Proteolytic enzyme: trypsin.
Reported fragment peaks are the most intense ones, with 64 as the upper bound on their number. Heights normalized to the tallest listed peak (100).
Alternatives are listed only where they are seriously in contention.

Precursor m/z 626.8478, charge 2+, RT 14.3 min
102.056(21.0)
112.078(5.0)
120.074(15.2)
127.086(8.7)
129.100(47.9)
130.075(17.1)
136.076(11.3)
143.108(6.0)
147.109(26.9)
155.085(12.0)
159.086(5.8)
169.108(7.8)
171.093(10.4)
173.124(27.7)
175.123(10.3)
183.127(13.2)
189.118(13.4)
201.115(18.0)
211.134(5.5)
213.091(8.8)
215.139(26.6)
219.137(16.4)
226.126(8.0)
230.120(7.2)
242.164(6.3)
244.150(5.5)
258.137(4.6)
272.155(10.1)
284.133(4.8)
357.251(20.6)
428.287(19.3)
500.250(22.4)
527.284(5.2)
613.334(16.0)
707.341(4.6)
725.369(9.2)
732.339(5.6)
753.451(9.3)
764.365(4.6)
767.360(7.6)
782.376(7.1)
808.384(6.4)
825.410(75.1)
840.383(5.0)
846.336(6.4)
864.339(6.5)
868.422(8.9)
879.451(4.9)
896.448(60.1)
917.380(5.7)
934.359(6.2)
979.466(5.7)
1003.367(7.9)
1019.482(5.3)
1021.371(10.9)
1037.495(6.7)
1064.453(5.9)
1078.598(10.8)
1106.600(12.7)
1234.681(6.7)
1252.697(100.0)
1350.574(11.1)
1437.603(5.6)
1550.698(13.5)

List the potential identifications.
RVEDIPDAPLK
Match probability: 0.99

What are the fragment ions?
| m/z | ion |
|---|---|
| 102.056 | immonium E |
| 357.251 | y3 |
| 428.287 | y4 |
| 500.250 | b4 |
| 613.334 | b5 |
| 753.451 | y7 |
| 808.384 | b7-NH3 |
| 825.410 | b7 |
| 896.448 | b8 |
| 1078.598 | y10-H2O |
| 1106.600 | b10 |
| 1252.697 | precursor |